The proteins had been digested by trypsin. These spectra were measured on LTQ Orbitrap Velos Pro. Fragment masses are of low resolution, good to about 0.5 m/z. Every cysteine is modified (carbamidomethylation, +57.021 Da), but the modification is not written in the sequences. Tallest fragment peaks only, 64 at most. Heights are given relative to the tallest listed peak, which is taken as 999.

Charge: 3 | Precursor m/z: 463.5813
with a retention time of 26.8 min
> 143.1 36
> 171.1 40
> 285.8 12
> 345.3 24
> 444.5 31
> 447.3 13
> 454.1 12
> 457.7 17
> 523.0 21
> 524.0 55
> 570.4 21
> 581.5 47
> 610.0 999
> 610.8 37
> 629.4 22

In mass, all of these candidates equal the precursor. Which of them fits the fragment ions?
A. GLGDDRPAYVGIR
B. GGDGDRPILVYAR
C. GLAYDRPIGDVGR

Which one? A, GLGDDRPAYVGIR.

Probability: 0.99
Peak labels:
  345.3 y3
  524.0 y9++
  581.5 y10++
  610.0 y11++
  171.1 b2
  523.0 b10++
  143.1 a2